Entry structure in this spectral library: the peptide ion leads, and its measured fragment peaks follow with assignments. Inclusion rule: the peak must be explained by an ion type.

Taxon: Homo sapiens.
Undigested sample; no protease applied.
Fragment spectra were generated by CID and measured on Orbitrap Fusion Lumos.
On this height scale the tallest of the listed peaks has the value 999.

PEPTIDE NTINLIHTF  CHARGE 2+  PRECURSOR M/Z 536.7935
166.087 116 y1+
188.104 75 a2+
216.098 195 b2+
267.134 82 y2+
311.172 177 b3-H2O+
329.182 171 b3+
386.183 108 y3-H2O+
404.194 557 y3+
445.250 82 b8-H2O++
454.255 77 b8++
499.267 92 y4-H2O+
517.278 369 y4+
556.311 170 b5+
630.363 138 y5+
651.383 159 b6-H2O+
652.372 99 b6-NH3+
669.395 222 b6+
726.397 81 y6-H2O+
744.406 999 y6+
806.454 102 b7+
857.491 665 y7+
Certainty: 99%

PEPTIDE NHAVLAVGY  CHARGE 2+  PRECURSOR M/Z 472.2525
182.081 161 y1+
239.103 584 y2+
381.717 131 b8++
522.296 126 y5+
606.339 198 b6+
705.406 999 b7+
762.431 279 b8+
Certainty: 95%

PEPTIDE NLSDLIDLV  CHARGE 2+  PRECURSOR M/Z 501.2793
201.124 136 internal-LS
229.119 163 internal-DL
231.171 48 y2+
328.188 83 y3-H2O+
346.198 484 y3+
441.272 44 y4-H2O+
459.282 124 y4+
543.278 103 b5+
639.336 46 b6-NH3+
656.364 999 b6+
771.390 231 b7+
774.428 50 y7+
867.449 107 b8-NH3+
884.475 441 b8+
Certainty: 98%

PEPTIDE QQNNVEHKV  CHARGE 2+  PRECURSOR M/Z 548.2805
246.182 200 y2+
383.241 448 y3+
395.204 83 internal-EHK
416.690 68 b7-H2O++
468.186 187 b4-NH3+
480.737 999 b8-H2O++
489.743 161 b8++
494.272 284 y4-H2O+
512.284 207 y4+
566.269 60 b5-H2O+
567.253 491 b5-NH3+
611.352 177 y5+
695.311 259 b6-H2O+
696.301 71 b6-NH3+
832.376 272 b7-H2O+
833.356 317 b7-NH3+
839.437 71 y7+
Certainty: 99%

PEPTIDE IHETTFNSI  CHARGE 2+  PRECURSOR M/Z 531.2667
201.123 69 y2-H2O+
219.133 260 y2+
251.149 154 b2+
315.165 208 y3-H2O+
316.149 123 y3-NH3+
333.176 102 y3+
380.191 150 b3+
456.713 529 b8-H2O++
457.207 388 b8-NH3++
462.234 59 y4-H2O+
463.215 165 y4-NH3+
465.718 999 b8++
480.245 93 y4+
481.241 160 b4+
564.275 172 b5-H2O+
581.294 63 y5+
582.288 328 b5+
711.344 145 b6-H2O+
729.355 682 b6+
793.372 132 y7-H2O+
843.398 824 b7+
912.421 189 b8-H2O+
930.431 540 b8+
Certainty: 99%